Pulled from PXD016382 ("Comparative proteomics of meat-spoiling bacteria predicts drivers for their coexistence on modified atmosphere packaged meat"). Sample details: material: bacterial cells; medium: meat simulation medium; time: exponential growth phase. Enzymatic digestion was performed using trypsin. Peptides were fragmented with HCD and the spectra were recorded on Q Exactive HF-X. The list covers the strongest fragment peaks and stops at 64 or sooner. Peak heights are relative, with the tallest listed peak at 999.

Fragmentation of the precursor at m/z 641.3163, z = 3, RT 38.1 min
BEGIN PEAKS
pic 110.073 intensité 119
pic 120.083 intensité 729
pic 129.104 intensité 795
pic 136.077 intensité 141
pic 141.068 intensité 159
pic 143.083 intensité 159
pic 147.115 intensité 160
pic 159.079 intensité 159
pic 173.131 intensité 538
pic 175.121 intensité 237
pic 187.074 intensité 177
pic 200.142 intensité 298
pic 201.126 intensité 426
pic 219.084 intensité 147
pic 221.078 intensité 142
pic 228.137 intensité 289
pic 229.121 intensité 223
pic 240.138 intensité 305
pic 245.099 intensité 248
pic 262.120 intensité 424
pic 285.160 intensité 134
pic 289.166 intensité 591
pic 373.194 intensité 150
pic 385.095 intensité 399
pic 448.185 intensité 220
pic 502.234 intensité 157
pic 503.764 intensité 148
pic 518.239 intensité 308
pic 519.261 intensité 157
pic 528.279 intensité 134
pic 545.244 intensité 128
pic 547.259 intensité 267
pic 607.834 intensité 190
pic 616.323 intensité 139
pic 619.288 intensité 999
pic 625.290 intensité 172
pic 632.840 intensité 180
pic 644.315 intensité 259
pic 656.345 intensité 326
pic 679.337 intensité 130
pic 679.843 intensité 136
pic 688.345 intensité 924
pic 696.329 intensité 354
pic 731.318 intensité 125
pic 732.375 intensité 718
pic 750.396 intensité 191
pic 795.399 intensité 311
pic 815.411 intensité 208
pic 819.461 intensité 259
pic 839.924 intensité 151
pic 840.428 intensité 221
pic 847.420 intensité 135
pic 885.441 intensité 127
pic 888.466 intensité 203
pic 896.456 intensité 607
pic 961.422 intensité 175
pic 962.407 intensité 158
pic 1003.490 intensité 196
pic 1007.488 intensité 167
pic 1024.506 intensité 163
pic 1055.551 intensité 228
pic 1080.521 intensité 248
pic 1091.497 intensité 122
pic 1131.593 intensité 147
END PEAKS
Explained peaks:
m/z 175.121: y1 +R
m/z 289.166: y2 +N
m/z 518.239: y4 +ND
m/z 619.288: y5 +T
m/z 732.375: y6 +I
m/z 888.466: y8 +GV
m/z 1003.490: y9 +D
m/z 1131.593: y10 +K
m/z 688.345: y12²⁺ +PM(+15.99)
m/z 187.074: b2 +AD
m/z 448.185: b4 +FN
m/z 547.259: b5 +V
m/z 644.315: b6 +P
m/z 1091.497: b10
m/z 656.345: y12-CH4SO²⁺
m/z 679.337: y12-H2O²⁺
m/z 159.079: a2
m/z 519.261: a5
m/z 373.194: internal-PM(+15.99)K
m/z 545.244: internal-PM(+15.99)KDG
m/z 120.083: Imm-F
m/z 679.843: y12-H2O²⁺ M+1
Interpretation: ADFNVPM(+15.99)KDGVITNDNR, probability 99%
Modified residues: oxidation on M7
Matched intensity: 42%
Bonds covered: 13 of 16